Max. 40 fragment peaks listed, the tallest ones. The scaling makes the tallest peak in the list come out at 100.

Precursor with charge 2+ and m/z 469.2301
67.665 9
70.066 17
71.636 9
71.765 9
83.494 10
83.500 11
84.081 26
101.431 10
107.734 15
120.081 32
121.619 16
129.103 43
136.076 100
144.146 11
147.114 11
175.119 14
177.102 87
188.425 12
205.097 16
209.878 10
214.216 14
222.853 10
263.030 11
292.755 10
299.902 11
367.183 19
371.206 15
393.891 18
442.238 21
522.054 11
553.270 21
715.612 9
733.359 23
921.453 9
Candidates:
* GFYQASHK | high, 95%
Molecular formula: C43H60N12O12
Theoretical neutral mass: 936.4454 Da
Explained intensity: 62%
Bond coverage: 4 of 7
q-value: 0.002
Source protein: PCI domain-containing protein (ASPBRDRAFT_112510, A0A1L9V346)
Organism: Aspergillus brasiliensis
Neutral mass: 936.446 Da
Order taken from the database: G1-F2, Y3-Q4, S6-H7
Matched peaks:
K-NH3 immonium: 84.08
F immonium: 120.08
y1-H2O+: 129.10
Y immonium: 136.08
y1+: 147.11
a2+: 177.10
b2+: 205.10
y6++: 367.18
y3+: 371.21
y4+: 442.24
y5-NH3+: 553.27
y6+: 733.36

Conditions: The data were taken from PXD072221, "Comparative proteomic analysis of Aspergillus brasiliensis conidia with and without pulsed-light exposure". Sample from Aspergillus brasiliensis CBS 101740. Sample details: strain: CBS 101740; material: conidia; treatment: pulsed light; dose: 1.24 J/cm2. Proteolysis was carried out with trypsin. Recorded on Q Exactive HF.